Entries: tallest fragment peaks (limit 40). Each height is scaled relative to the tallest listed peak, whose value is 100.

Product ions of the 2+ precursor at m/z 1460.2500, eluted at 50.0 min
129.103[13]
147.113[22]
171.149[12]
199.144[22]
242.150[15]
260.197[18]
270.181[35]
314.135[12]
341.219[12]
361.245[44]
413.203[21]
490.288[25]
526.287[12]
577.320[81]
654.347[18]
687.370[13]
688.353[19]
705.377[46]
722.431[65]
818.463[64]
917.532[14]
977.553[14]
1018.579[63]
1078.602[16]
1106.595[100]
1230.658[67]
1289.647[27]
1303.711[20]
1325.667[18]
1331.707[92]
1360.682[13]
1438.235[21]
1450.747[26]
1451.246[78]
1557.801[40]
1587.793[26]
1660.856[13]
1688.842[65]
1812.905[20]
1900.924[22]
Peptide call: VVAAPQRPGTEPQPEMPDTVLQSETLK selected as M+1
Estimated probability: 0.90
PTMs: none | Chemical formula: C126H208N34O43S | Theoretical neutral mass: 2917.4855 Da | Taxon: Homo sapiens | Precursor neutral mass: 2918.485 Da (M+1 peak) | Order taken from the database: P5-R7, P8-T10, P12-Q13, P14-E15, P17-D18
Assigned peaks:
147.113	y1
260.197	y2
361.245	y3
490.288	y4
577.320	y5
705.377	y6
818.463	y7
917.532	y8
1018.579	y9
1230.658	y11
1587.793	y14
1812.905	y16
1289.647	y23^2
1360.682	y25^2
199.144	b2
270.181	b3
341.219	b4
722.431	b7
977.553	b10
1106.595	b11
1331.707	b13
1557.801	b15
1688.842	b16
1900.924	b18
129.103	y1-H2O
687.370	y6-H2O
688.353	y6-NH3
171.149	a2
1078.602	a11
1303.711	a13
1660.856	a16
1450.747	parent-H2O^2
1451.246	parent-NH3^2
242.150	internal-LQ
314.135	internal-PDT
413.203	internal-PDTV
526.287	internal-PDTVL
654.347	internal-PDTVLQ

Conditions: The material is from Homo sapiens. Recorded for this sample: strain: HEK293; material: cells; extract: total proteome; method: SILAC labelling; fraction: 11. The enzyme used for digestion was trypsin. Fragmented using HCD.